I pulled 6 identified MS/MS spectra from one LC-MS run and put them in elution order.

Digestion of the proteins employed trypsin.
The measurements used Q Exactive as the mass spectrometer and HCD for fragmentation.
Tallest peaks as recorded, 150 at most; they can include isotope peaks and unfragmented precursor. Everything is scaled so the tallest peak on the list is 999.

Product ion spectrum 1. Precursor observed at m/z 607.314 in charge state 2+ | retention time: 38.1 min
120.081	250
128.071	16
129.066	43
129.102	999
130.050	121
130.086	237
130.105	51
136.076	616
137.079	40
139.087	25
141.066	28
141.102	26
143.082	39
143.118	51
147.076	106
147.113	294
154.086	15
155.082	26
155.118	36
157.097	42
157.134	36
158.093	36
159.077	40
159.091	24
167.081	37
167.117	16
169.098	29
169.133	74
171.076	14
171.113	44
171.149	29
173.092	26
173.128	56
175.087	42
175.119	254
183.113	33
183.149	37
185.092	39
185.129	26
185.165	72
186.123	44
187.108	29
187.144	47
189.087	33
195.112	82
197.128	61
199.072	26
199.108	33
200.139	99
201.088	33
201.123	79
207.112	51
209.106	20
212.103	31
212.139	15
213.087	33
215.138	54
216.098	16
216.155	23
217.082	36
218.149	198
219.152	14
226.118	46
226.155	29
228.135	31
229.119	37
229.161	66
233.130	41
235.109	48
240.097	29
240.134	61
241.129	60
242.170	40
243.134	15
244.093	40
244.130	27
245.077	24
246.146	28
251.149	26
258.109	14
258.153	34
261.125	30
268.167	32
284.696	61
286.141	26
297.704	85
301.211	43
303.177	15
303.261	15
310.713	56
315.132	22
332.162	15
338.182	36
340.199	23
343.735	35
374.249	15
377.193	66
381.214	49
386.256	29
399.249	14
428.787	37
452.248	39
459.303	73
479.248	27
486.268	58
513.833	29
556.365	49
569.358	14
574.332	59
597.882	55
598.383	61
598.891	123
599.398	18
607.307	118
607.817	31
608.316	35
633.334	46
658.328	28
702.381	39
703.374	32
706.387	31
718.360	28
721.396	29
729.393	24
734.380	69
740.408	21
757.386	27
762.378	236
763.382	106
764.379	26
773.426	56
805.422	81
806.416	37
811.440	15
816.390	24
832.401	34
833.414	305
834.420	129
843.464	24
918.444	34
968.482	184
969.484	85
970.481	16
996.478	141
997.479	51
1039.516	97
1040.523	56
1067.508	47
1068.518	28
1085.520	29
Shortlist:
  TRVEFEAYAK, probability 99%
Backbone bonds with an ion: 7 of 9
Peak assignments:
ion	m/z
F immonium	120.081
y1-H2O	129.102
y1-NH3	130.086
y1-H2O M+1	130.105
Y immonium	136.076
Y immonium M+1	137.079
y1	147.113
y2-H2O	200.139
y2-NH3	201.123
y2	218.149
y2 M+1	219.152
b2-NH3	241.129
b2	258.153
b3-NH3	340.199
y3	381.214
y4	452.248
b4	486.268
b5	633.334
a6	734.380
b6	762.378
b6 M+1	763.382
b6 M+2	764.379
a7	805.422
b7-NH3	816.390
b7	833.414
b7 M+1	834.420
a8	968.482
a8 M+1	969.484
a8 M+2	970.481
b8	996.478
b8 M+1	997.479
a9	1039.516
a9 M+1	1040.523
b9	1067.508
b9 M+1	1068.518

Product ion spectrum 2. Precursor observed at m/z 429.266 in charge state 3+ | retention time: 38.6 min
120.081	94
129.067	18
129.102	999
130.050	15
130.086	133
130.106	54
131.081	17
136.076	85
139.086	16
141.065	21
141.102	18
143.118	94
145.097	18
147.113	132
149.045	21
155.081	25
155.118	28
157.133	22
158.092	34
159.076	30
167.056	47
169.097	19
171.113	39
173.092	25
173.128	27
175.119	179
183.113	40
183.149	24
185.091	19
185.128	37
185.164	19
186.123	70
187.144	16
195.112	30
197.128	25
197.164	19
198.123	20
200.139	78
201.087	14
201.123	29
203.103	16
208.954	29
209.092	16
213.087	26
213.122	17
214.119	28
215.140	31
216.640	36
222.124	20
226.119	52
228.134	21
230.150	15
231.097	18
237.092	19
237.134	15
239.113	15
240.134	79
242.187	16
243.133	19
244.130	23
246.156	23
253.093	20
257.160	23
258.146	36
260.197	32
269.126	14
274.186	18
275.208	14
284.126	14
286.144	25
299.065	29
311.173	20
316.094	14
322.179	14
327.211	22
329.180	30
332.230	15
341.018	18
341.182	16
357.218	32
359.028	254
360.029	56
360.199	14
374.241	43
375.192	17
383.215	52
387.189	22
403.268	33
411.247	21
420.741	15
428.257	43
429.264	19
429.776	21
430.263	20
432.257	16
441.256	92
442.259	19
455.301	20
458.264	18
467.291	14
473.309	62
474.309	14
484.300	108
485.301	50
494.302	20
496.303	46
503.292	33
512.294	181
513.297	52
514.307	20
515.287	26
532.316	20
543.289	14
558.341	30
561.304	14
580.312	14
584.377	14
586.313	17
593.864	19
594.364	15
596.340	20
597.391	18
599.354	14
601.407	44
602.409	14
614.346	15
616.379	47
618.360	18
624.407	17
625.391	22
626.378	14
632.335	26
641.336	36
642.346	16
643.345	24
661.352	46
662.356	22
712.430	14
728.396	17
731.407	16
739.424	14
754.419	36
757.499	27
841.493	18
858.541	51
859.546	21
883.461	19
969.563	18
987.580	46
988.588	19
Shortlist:
  VAKETGVKVNLK, probability 99%
Backbone bonds with an ion: 11 of 11
Peak assignments:
ion	m/z
y1-H2O	129.102
y1-NH3	130.086
y1-H2O M+1	130.106
b3-H2O²⁺	141.102
a2	143.118
y1	147.113
b2	171.113
y2-H2O	242.187
y2	260.197
y3-NH3	357.218
y3	374.241
precursor³⁺	429.264
y4-H2O	455.301
y4	473.309
y4 M+1	474.309
y9²⁺	494.302
y10²⁺	558.341
y5-NH3	584.377
b6	586.313
y11²⁺	593.864
y11²⁺ M+1	594.364
y5	601.407
y5 M+1	602.409
y7	757.499
y8	858.541
y8 M+1	859.546
y9-H2O	969.563
y9	987.580
y9 M+1	988.588
Probably co-isolated: TKATELETHVR [z=3] - y1 175.119, b2 230.150, y2 274.186, y3 411.247, y4 512.294, y5 641.336, y6 754.419, y7 883.461

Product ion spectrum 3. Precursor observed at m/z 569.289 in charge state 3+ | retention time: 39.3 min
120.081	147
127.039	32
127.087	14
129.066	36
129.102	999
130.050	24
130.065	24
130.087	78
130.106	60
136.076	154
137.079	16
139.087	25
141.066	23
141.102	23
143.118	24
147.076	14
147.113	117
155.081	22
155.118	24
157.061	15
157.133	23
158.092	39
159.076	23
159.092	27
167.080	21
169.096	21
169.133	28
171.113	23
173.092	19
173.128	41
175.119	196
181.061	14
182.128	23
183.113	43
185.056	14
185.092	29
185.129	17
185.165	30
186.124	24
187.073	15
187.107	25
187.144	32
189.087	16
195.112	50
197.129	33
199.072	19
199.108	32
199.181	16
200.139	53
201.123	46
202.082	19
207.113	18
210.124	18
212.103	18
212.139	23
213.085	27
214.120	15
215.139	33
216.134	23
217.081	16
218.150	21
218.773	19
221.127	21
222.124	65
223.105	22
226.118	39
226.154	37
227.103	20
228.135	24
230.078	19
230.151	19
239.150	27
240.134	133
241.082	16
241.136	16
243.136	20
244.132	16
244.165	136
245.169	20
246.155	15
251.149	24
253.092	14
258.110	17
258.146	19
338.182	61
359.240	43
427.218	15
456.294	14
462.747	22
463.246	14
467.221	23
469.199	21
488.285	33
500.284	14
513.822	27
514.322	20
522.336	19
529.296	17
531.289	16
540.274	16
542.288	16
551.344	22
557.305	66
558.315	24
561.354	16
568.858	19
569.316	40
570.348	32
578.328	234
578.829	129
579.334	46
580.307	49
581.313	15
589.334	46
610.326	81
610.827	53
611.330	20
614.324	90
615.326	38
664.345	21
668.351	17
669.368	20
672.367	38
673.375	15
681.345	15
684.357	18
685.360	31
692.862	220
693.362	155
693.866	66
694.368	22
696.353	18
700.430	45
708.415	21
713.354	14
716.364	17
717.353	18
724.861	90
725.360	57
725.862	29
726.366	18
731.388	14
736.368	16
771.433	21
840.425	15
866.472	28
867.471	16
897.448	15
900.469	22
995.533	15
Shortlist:
  EKGGDVREVM(+15.99)TELAR, probability 90%
Backbone bonds with an ion: 9 of 14
Peak assignments:
ion	m/z
y1-NH3	158.092
y1	175.119
a2	230.151
b2-H2O	240.134
b2-H2O M+1	241.136
y2	246.155
b2	258.146
y3	359.240
b8-H2O²⁺	427.218
b5-H2O	469.199
y4	488.285
y10-CH4SO²⁺	578.328
y10-CH4SO²⁺ M+1	578.829
y10-CH4SO²⁺ M+2	579.334
y5	589.334
y10²⁺	610.326
y10²⁺ M+1	610.827
y10²⁺ M+2	611.330
y6-CH4SO	672.367
y6-CH4SO M+1	673.375
y13-CH4SO²⁺	692.862
y13-CH4SO²⁺ M+1	693.362
y13-CH4SO²⁺ M+2	693.866
y13-CH4SO²⁺ M+3	694.368
y12²⁺	696.353
y13²⁺	724.861
y13²⁺ M+1	725.360
y13²⁺ M+2	725.862
y13²⁺ M+3	726.366
y6	736.368
y7-CH4SO	771.433

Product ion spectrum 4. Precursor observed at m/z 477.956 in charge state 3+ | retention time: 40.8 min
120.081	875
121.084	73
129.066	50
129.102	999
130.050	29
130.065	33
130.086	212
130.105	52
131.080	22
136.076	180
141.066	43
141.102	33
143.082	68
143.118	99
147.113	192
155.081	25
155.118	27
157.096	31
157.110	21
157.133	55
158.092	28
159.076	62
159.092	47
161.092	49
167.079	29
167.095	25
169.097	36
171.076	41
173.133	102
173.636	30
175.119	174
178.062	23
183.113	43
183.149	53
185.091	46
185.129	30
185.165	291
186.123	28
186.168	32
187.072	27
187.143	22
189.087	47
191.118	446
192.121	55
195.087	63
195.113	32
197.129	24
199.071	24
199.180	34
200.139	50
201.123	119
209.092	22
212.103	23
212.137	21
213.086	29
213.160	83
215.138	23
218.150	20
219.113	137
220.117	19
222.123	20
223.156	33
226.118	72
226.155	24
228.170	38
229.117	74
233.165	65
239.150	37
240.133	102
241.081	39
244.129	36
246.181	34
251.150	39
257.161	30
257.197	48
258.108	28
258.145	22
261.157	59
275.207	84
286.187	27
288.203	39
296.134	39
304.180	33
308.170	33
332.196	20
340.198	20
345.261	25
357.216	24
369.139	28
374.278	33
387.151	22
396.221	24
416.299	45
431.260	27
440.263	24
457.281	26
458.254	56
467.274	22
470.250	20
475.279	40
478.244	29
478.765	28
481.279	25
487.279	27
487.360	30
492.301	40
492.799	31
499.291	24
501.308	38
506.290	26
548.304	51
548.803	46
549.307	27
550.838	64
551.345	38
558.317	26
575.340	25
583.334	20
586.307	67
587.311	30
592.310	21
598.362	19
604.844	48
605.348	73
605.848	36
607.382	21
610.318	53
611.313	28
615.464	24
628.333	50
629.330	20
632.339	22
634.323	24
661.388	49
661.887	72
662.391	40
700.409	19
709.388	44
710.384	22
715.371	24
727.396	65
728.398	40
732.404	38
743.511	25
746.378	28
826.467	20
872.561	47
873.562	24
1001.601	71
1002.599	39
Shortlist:
  AFLVEEQKIVKK, probability 99%
Backbone bonds with an ion: 10 of 11
Peak assignments:
ion	m/z
F immonium	120.081
F immonium M+1	121.084
y1-H2O	129.102
y1-NH3	130.086
y1	147.113
a2	191.118
a2 M+1	192.121
b2	219.113
b2 M+1	220.117
y2-H2O	257.197
y2	275.207
b3	332.196
internal EEQ-H2O	369.139
y3	374.278
internal EEQ	387.151
b4	431.260
y4	487.360
y8-H2O²⁺	492.301
y8-H2O²⁺ M+1	492.799
internal EQKI	499.291
y8²⁺	501.308
y9²⁺	550.838
y9²⁺ M+1	551.345
y10²⁺	607.382
y5	615.464
y6	743.511
y7	872.561
y7 M+1	873.562
y8	1001.601
y8 M+1	1002.599

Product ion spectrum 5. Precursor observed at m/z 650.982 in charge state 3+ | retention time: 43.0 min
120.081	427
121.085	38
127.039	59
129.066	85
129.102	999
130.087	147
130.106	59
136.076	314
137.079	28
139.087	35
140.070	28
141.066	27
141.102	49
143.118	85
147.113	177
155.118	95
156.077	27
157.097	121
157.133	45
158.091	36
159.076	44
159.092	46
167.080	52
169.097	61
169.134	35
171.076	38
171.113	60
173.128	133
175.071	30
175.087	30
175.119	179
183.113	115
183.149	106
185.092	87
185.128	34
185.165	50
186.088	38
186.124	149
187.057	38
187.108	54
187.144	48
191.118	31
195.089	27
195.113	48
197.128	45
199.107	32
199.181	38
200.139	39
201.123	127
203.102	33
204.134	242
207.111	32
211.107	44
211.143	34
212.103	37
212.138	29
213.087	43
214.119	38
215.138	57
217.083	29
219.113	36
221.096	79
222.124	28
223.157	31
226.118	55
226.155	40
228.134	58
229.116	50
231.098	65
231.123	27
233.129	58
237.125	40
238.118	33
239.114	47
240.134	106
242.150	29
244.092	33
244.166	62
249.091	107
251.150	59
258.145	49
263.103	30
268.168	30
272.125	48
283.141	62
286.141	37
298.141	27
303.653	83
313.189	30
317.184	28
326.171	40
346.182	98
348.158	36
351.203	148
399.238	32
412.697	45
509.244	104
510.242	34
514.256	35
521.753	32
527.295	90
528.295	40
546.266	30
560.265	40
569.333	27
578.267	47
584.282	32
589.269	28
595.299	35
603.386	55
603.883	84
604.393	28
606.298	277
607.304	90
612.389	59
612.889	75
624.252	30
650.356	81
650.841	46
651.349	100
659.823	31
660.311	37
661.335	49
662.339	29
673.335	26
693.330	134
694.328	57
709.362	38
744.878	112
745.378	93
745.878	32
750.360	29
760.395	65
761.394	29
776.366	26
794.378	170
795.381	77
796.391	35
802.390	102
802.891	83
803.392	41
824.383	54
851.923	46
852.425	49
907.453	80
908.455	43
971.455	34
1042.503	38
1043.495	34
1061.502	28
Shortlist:
  M(+15.99)TVDGLEKERDFYFGK, probability 99%
Backbone bonds with an ion: 11 of 15
Peak assignments:
ion	m/z
F immonium	120.081
F immonium M+1	121.085
y1-H2O	129.102
y1-NH3	130.087
y1-H2O M+1	130.106
Y immonium	136.076
Y immonium M+1	137.079
y1	147.113
b2-CH4SO	185.092
y2-H2O	186.124
y2-NH3	187.108
y2	204.134
a2	221.096
b2	249.091
internal VDG	272.125
internal DGL	286.141
b3	348.158
y3	351.203
y9²⁺	595.299
y10²⁺	659.823
y5	661.335
y5 M+1	662.339
y12²⁺	744.878
y12²⁺ M+1	745.378
y12²⁺ M+2	745.878
y6	776.366
y13²⁺	802.390
y13²⁺ M+1	802.891
y13²⁺ M+2	803.392
y14²⁺	851.923
y14²⁺ M+1	852.425
y8	1061.502
Probably co-isolated: NGKVQPITEVYGKNVFSLNEM(+15.99)SK [z=4] - b4 399.238, b5 527.295, y7 824.383, y8 971.455

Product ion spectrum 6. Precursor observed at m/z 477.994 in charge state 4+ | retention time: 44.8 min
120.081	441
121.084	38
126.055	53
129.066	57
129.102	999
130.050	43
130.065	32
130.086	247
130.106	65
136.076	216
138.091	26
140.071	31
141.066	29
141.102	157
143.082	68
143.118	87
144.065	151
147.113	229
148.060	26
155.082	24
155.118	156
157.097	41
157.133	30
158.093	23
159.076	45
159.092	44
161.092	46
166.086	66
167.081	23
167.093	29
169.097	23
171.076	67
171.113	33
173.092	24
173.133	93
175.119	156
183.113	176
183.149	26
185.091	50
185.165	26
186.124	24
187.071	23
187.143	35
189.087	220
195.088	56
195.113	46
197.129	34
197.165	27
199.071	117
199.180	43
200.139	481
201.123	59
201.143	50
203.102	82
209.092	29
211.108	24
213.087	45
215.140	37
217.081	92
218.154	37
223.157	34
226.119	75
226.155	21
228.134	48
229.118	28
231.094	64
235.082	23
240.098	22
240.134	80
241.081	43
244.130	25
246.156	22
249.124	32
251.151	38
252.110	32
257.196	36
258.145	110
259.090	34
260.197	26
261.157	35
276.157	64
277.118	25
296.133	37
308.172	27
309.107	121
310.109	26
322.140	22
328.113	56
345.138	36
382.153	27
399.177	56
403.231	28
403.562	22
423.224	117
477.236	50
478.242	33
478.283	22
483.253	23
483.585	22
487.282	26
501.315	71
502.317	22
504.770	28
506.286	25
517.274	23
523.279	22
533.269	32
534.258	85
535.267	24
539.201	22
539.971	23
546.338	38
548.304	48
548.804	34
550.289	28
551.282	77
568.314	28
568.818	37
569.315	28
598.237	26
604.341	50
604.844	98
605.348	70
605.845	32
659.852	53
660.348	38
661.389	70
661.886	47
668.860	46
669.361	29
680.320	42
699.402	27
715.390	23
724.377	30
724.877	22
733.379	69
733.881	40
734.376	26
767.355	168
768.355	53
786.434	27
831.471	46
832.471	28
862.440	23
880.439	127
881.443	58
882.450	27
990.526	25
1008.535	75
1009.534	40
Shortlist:
  NIDTEEAKKLSEQFEK, probability 99%
Backbone bonds with an ion: 13 of 15
Peak assignments:
ion	m/z
F immonium	120.081
F immonium M+1	121.084
y1-H2O	129.102
y1-NH3	130.086
y1	147.113
a2	200.139
a2 M+1	201.143
b2-NH3	211.108
b2	228.134
y2-H2O	258.145
y2	276.157
internal SEQ	345.138
y10³⁺	403.231
y10³⁺ M+1	403.562
y3	423.224
y8²⁺	504.770
y4-H2O	533.269
y4-NH3	534.258
y4	551.282
y9²⁺	568.818
y9²⁺ M+1	569.315
y10²⁺	604.341
y11-H2O²⁺	659.852
y11-H2O²⁺ M+1	660.348
y11²⁺	668.860
y11²⁺ M+1	669.361
y5	680.320
y12-H2O²⁺	724.377
y12-H2O²⁺ M+1	724.877
y12²⁺	733.379
y12²⁺ M+1	733.881
y6	767.355
y6 M+1	768.355
y7	880.439
y7 M+1	881.443
y7 M+2	882.450
y8-H2O	990.526
y8	1008.535
y8 M+1	1009.534